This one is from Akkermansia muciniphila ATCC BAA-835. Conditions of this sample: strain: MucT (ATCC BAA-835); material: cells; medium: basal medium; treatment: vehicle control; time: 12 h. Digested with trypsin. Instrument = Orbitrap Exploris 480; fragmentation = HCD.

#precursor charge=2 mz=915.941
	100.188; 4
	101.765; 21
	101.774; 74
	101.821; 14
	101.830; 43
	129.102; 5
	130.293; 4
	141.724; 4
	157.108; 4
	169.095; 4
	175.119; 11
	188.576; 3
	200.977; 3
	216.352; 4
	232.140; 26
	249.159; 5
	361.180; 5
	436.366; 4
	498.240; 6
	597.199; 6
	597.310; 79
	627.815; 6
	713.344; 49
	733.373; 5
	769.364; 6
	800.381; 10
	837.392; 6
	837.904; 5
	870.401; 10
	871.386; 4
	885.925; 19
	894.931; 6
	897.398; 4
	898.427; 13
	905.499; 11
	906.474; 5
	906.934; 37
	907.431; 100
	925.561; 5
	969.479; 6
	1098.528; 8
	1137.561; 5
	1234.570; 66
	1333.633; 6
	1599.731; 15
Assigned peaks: {"y1": 175.12, "y2": 232.14, "y3": 361.18, "y4": 498.24, "y5": 597.31, "y8": 870.40, "y9": 969.48, "y10": 1098.53, "y11^2": 627.82, "y13^2": 713.34, "b6": 733.37, "b11": 1234.57, "b12": 1333.63, "b14": 1599.73, "b14^2": 800.38, "y1-H2O": 157.11, "y14-NH3^2": 769.36, "a2": 249.16, "p-H2O^2": 906.93, "p-NH3^2": 907.43}
Candidates, best first:
1) LYEGNREVASDVHEGR 99%
PTMs: none
Molecular formula: C76H119N25O28
Theoretical neutral mass: 1829.8656 Da
Bonds covered: 10 of 15
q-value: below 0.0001
Source protein: Alpha-N-acetylglucosaminidase (Amuc_1220, B2URG0)
Position in protein: 788-803
Organism: Akkermansia muciniphila
Precursor neutral mass: 1829.867 Da
Stretches of unproven order: L1-E3, G4-N5, A9-D11